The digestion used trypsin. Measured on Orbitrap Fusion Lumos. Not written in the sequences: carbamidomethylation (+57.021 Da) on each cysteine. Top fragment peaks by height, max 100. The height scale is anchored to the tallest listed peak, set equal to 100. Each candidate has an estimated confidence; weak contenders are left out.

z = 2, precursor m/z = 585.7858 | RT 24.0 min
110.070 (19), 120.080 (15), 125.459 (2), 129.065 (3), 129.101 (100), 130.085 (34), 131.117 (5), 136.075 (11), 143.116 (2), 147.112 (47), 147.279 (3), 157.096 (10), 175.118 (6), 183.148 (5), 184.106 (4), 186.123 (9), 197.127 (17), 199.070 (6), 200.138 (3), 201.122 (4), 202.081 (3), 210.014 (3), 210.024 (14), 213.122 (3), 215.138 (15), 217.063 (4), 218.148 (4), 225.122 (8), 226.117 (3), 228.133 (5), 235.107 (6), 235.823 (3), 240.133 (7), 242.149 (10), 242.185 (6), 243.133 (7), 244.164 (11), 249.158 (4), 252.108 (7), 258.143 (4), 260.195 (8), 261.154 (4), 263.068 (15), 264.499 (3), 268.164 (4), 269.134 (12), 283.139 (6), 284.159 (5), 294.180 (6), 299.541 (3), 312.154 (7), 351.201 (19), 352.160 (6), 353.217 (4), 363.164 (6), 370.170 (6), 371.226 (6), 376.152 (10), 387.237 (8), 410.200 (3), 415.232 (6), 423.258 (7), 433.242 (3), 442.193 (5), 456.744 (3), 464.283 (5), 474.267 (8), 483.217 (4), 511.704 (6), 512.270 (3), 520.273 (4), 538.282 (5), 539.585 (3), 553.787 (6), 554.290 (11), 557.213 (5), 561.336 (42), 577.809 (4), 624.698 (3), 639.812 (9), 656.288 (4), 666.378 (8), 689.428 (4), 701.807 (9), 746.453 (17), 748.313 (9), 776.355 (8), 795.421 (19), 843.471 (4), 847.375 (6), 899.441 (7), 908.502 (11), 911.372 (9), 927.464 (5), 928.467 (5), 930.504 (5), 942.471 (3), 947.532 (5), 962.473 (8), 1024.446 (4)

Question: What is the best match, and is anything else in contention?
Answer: M(+15.99)DIEKDYIK
ID confidence: 0.99
Lower-ranked matches: none found

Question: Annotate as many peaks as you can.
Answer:
129.101: y1-H2O
130.085: y1-NH3
136.075: Imm-Y
147.112: y1
199.070: b2-CH4SO
242.185: y2-H2O
260.195: y2
263.068: b2
312.154: b3-CH4SO
353.217: int(IEK-H2O)
371.226: int(IEK)
376.152: b3
423.258: y3
512.270: y8²⁺
520.273: y4-H2O
538.282: y4
553.787: prec-CH4SO²⁺
666.378: y5
748.313: b6
795.421: y6
847.375: b7-CH4SO
908.502: y7
911.372: b7

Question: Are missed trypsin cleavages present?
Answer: n = 1; after K5.

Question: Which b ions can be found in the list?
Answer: b2, b3, b6 and b7.

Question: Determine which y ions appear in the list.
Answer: y1, y2, y3, y4, y5, y6, y7 and y8.

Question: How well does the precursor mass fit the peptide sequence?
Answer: Error -5.8 ppm vs. calculated m/z 585.7892.